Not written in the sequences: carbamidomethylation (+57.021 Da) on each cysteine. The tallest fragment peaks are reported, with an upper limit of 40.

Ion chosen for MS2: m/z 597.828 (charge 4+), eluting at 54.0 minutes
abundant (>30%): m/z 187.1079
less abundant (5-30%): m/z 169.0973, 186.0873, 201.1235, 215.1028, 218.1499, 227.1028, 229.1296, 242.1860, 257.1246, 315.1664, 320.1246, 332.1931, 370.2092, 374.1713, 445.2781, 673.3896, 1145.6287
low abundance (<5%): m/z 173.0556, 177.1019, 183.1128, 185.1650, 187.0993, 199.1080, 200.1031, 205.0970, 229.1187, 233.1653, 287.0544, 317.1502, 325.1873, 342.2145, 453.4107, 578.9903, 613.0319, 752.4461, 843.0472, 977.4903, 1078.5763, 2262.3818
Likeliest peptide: DVDGFLVGGAALKPEFVDIINAK [highly likely]
Molecular formula: C110H174N26O33
Calculated mass: 2387.2737 Da
Matched intensity: 81%
Bonds covered: 6 of 22
Precursor neutral mass: 2387.283 Da
Order not shown by the fragments: D1-V2, D3-K13, P14-V17, D18-I19, A22-K23
Annotated peaks:
  218.1499 y2
  332.1931 y3
  445.2781 y4
  673.3896 y6
  1145.6287 y10
  215.1028 b2
  201.1235 y2-NH3
  315.1664 y3-NH3
  187.1079 a2
  173.0556 int. DG
  177.1019 int. GF-CO
  186.0873 int. NA
  199.1080 int. PE-CO
  200.1031 int. GAA
  205.0970 int. GF
  227.1028 int. PE
  229.1187 int. DI
  242.1860 int. LK
  257.1246 int. GGAA
  320.1246 int. DGF
  374.1713 int. PEF

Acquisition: The proteins were cleaved with trypsin. Acquired on Q Exactive with HCD.